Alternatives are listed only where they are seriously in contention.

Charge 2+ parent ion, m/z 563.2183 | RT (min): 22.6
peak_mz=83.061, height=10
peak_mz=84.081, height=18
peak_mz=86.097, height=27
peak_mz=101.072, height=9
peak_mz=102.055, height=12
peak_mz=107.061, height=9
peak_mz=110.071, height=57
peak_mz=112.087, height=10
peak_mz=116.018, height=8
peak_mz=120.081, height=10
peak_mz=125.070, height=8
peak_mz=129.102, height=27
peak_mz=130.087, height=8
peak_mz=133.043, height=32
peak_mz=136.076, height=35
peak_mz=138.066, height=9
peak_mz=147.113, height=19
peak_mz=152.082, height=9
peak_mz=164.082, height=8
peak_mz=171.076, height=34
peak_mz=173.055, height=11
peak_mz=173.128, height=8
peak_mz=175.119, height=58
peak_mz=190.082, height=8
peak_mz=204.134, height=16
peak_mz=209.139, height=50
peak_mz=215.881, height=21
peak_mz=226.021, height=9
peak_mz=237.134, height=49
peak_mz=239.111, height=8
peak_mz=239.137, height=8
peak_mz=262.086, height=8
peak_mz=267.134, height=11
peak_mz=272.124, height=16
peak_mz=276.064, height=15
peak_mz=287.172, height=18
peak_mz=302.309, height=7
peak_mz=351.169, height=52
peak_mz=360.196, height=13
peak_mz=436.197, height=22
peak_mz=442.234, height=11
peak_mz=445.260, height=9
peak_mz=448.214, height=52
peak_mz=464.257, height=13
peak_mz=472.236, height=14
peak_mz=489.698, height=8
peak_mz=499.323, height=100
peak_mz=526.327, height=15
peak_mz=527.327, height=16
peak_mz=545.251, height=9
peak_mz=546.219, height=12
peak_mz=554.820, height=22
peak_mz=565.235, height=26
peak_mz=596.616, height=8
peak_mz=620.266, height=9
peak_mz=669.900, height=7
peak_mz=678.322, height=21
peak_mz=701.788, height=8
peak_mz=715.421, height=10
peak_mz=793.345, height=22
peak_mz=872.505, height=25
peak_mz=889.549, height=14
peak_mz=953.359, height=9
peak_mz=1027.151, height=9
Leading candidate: GDC[Carbamidomethyl]DLETC[Carbamidomethyl]R (almost certain, 99%)
Mods: carbamidomethylation on C3 and carbamidomethylation on C8
Precursor error: -0.5 ppm
Intensity explained: 20%
From protein: Diacylglycerol kinase iota (Dgki, D3YWQ0)
Position in protein: 755-763
Assignments: 175.119 y1; 133.043 imm(C(cam)); 86.097 imm(L/I); 565.235 y4; 436.197 y3; 793.345 y6; 678.322 y5; 102.055 imm(E); 173.055 b2; 112.087 imm(R-NH3)

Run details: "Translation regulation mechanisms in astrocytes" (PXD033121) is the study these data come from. Derived from Mus musculus. Digested with trypsin. Fragmentation was carried out by HCD, with Q Exactive HF as the instrument.